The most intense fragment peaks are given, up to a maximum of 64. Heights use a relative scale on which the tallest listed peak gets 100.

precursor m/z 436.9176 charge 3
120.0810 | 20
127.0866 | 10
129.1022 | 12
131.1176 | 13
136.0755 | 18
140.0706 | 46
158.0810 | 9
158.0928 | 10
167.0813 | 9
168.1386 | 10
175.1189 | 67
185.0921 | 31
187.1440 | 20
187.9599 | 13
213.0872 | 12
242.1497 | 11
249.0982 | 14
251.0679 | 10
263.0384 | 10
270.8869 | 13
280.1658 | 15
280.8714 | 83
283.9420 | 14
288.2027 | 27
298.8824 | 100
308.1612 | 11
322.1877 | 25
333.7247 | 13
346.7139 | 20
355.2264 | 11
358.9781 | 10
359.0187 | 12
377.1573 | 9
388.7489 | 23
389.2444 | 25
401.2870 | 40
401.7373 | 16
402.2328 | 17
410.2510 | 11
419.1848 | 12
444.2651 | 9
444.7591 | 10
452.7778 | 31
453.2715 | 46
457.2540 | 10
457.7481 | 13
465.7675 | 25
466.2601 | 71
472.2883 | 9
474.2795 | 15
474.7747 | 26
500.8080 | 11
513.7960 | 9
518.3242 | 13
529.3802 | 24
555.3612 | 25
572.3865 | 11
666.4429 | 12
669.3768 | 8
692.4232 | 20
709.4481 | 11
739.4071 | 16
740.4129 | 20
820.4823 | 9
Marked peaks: 175.12 y1 +R, 288.20 y2 +L, 401.29 y3 +L, 572.39 y4 +K(carb), 709.45 y5 +H, 355.23 y5^2+, 158.09 y1-17, 555.36 y4-17, 692.42 y5-17, 346.71 y5-17^2+, 820.48 y6-17, 474.77 y7-17^2+, 213.09 b2-18
Best hit: ETLQQHK(carb)LLR
Estimated confidence: 90%
Not ruled out: none
Modifications: carbamylation on K7
Formula: C56H97N19O17
Precursor error: -0.0 ppm
Bond coverage: 5 of 9
From protein: Heat shock protein gp96 (PTSG_04395, F2U8F6)
Location: 484-493
Taxon: Salpingoeca rosetta
Neutral mass: 1307.731 Da

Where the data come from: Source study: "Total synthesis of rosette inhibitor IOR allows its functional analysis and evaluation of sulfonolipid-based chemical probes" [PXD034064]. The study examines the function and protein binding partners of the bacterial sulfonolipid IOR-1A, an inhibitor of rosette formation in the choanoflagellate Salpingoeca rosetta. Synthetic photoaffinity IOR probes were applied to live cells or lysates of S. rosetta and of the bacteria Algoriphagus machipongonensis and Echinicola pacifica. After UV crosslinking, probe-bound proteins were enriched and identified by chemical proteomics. The peptides result from digestion with trypsin.